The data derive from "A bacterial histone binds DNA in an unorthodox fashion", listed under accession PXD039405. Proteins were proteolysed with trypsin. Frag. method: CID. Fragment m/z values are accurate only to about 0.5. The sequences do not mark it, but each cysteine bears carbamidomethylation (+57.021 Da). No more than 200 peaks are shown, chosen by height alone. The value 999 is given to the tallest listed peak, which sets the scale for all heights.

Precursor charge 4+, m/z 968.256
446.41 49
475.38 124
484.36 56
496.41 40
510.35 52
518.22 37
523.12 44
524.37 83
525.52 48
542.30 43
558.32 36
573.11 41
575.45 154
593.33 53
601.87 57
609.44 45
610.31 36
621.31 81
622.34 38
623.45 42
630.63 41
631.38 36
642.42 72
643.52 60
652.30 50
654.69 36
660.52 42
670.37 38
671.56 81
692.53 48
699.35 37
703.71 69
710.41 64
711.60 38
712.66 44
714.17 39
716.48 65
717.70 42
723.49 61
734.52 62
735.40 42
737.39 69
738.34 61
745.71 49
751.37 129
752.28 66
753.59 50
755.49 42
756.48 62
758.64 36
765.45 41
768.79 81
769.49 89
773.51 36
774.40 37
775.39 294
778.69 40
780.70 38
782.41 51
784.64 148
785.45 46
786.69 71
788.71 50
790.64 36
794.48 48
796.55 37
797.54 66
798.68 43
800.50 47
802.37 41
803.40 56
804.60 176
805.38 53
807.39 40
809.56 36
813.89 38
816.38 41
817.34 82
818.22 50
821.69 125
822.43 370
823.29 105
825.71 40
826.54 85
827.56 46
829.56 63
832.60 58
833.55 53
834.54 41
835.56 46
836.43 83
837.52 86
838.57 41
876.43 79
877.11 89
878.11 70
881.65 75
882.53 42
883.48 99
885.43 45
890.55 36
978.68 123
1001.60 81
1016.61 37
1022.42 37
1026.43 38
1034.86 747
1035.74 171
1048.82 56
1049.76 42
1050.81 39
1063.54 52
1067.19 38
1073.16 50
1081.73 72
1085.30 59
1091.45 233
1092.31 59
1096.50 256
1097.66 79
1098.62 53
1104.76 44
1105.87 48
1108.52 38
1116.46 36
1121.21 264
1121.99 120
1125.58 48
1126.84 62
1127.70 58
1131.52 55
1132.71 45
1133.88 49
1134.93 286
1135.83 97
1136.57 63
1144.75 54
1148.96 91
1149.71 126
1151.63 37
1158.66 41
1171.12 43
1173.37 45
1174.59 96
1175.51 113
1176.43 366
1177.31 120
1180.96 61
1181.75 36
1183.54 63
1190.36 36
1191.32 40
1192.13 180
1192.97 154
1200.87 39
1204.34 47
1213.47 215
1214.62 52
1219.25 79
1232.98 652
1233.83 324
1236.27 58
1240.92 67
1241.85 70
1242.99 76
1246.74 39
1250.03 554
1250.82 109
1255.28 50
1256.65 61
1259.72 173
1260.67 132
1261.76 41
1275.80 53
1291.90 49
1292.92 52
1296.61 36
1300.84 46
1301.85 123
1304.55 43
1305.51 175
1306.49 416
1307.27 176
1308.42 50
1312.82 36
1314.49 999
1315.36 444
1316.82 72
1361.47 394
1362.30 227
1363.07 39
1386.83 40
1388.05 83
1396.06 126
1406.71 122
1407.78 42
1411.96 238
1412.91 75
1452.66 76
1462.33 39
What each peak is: {"475.38": "b9^2+", "510.35": "y4", "575.45": "b11^2+", "609.44": "y5", "737.39": "b7", "784.64": "b22^3+", "822.43": "b23^3+ or a8", "1096.50": "y9", "1097.66": "y9 isotope", "1121.21": "b30^3+", "1149.71": "b11", "1176.43": "b22^2+", "1232.98": "b23^2+", "1259.72": "y10", "1260.67": "y10 isotope", "1306.49": "b24^2+", "1361.47": "y23^2+", "1388.05": "b25^2+", "1406.71": "y11", "1407.78": "y11 isotope", "1411.96": "y24^2+"}
Match: NHSLDLGIVVTPIDDLNIANHVLFYEPFNVYLSK
Certainty: almost certain
Elemental formula: C180H273N43O52
Theoretical neutral mass: 3869.0040 Da
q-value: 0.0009
Source protein: Transcriptional regulator, LysR family (oxyR, Q6MJZ8)
Position in protein: 138-171
Taxon: Bdellovibrio bacteriovorus
Neutral mass: 3868.995 Da